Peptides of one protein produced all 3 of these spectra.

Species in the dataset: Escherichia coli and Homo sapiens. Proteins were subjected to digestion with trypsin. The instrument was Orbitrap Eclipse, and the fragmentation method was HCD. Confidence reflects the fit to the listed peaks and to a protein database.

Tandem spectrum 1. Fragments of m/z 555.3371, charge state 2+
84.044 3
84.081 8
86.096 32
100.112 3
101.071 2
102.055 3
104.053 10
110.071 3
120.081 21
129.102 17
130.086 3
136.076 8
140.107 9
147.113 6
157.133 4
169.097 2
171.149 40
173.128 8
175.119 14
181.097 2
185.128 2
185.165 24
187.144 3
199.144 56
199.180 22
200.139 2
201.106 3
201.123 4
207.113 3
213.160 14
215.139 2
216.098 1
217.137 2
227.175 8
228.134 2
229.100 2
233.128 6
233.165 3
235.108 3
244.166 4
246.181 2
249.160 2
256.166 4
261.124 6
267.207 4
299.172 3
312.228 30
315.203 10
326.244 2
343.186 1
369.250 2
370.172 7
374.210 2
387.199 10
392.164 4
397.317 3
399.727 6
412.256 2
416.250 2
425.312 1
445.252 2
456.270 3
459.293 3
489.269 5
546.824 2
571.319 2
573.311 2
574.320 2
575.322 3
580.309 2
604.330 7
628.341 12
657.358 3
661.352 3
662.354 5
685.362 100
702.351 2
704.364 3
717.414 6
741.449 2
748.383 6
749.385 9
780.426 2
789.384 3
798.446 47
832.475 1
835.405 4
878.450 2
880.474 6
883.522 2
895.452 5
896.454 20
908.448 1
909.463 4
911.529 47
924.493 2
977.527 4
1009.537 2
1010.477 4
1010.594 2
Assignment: VVLIGGK[Propionyl]PDR [0.90]
Assigned peaks:
mz,ion
685.362,y6
199.144,b2
798.446,y7
911.529,y8
171.149,a2
86.096,imm L/I
312.228,b3
185.165,internal-VL-28
199.180,internal-LI-28
213.160,internal-VL
175.119,y1
628.341,y5
387.199,y3
227.175,internal-LI
370.172,y3-17
399.727,y7^2
397.317,a4
299.172,internal-GGK[Propionyl]
456.270,y8^2
546.824,precursor-17^2
571.319,y4
1010.594,y9
412.256,internal-IGGK[Propionyl]
228.134,internal-IGG
326.244,internal-VLI
343.186,y6^2
425.312,b4

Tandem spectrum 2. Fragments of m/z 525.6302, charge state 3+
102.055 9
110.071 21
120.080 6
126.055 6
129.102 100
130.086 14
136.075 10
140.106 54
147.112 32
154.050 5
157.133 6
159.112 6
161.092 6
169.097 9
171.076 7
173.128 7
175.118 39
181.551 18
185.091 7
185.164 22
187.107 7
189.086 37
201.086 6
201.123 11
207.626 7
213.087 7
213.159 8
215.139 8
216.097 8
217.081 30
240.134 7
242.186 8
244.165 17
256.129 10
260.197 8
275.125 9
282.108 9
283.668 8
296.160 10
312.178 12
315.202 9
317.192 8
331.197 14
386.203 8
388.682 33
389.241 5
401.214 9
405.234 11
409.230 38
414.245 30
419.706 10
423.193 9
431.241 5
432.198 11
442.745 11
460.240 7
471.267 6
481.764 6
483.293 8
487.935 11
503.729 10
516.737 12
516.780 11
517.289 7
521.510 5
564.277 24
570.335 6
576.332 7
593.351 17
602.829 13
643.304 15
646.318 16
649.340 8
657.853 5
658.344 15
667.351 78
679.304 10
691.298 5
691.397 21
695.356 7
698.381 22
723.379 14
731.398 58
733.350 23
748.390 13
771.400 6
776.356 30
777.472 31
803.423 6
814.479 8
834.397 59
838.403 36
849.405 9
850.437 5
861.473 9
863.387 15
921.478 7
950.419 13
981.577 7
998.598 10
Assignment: IKELREN[Deamidated]TQTTIK [0.95]
Assigned peaks:
mz,ion
129.102,y1-18
667.351,y11^2
731.398,y12^2
147.112,y1
691.397,y6
658.344,b11^2
130.086,y1-17
602.829,y10^2
487.935,y12^3
442.745,b7^2
102.055,imm E
242.186,b2
260.197,y2
649.340,b11-18^2

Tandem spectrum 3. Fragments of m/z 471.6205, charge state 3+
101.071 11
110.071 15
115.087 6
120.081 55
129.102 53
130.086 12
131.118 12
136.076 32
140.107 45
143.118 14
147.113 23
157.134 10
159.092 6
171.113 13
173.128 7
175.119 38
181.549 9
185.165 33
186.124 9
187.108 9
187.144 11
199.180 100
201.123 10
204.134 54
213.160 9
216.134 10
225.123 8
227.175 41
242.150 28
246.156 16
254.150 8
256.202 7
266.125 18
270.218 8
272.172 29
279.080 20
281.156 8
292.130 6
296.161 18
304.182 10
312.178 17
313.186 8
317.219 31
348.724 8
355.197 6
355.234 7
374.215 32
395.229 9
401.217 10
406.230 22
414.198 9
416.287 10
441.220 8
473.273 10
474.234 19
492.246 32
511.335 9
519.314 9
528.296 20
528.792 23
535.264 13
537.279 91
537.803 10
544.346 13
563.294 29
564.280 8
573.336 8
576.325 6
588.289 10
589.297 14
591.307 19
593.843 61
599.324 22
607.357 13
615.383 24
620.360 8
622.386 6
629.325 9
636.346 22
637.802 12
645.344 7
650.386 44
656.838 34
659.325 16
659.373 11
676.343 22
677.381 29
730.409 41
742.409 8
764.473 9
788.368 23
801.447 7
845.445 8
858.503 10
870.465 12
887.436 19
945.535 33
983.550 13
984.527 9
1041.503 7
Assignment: ILLQSKN[Deamidated]AGAVIGK [0.99]
Assigned peaks:
mz,ion
199.180,a2
593.843,y12^2
204.134,y2
129.102,y1-18
650.386,y13^2
730.409,y8
227.175,b2
945.535,y10
317.219,y3
615.383,y7
528.792,y11-17^2
147.113,y1
528.296,y11-18^2
544.346,y6
130.086,y1-17
101.071,imm Q
858.503,y9
416.287,y4
473.273,y10^2
186.124,y2-18
187.108,y2-17
355.234,internal-LLQ

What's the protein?
Heterogeneous nuclear ribonucleoprotein K (HNRNPK, P61978, Homo sapiens).

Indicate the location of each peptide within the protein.
ILLQSKNAGAVIGK (47-60), IKELRENTQTTIK (167-179), VVLIGGKPDR (192-201).

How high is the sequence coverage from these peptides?
8% of the sequence (37 out of 463 residues).